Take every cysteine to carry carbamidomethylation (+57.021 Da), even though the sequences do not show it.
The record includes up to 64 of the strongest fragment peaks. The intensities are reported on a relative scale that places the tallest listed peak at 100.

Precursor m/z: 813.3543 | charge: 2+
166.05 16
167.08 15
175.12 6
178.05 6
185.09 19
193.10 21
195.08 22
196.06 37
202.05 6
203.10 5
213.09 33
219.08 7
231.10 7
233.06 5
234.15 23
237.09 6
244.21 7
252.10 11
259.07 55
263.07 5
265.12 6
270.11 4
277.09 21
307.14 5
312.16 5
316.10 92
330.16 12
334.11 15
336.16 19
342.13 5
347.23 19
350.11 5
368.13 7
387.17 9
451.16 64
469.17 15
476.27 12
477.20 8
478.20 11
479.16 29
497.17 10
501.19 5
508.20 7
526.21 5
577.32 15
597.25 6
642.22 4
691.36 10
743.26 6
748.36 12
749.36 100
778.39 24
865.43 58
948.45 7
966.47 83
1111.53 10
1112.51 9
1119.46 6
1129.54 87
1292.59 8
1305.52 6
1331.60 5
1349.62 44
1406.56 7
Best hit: EM(ox)GYYTSSNTELSK
Match confidence: 0.99
Modified residues: oxidation on M2
Formula: C68H104N16O28S
Monoisotopic mass: 1624.6927 Da
Share of listed intensity explained: 60%
Backbone bonds with an ion: 11 of 13
From protein: Cullin family profile domain-containing protein (EHI_179950, C4M646)
Residues: 144-157
Precursor neutral mass: 1624.694 Da
Residues whose order the peaks leave open: E1-M2, S13-K14
Peak annotations: [(203.10, "TE-CO internal"), (213.09, "b2-CH4SO"), (231.10, "TE internal"), (234.15, "y2"), (259.07, "b2-H2O"), (265.12, "YT internal"), (270.11, "b3-CH4SO"), (277.09, "b2"), (312.16, "ELS-H2O internal"), (316.10, "b3-H2O"), (330.16, "ELS internal"), (334.11, "b3"), (347.23, "y3"), (368.13, "M(ox)GY internal"), (469.17, "a4"), (476.27, "y4"), (479.16, "b4-H2O"), (497.17, "b4"), (577.32, "y5"), (642.22, "b5-H2O"), (691.36, "y6"), (743.26, "b6-H2O"), (778.39, "y7"), (865.43, "y8"), (948.45, "y9-H2O"), (966.47, "y9"), (1111.53, "y10-H2O"), (1112.51, "y10-NH3"), (1129.54, "y10"), (1349.62, "y12")]

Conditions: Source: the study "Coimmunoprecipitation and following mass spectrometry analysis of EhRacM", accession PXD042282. The sample analysed here came from Entamoeba histolytica HM-1:IMSS. The sample: strain: HM-1:IMSS; material: trophozoites; genotype: empty vector (pEhEx-HA mock); treatment: DSP crosslinking; medium: BIS medium; extract: anti-HA co-immunoprecipitation eluate. For digestion, trypsin was used. Recorded on Orbitrap Fusion Lumos.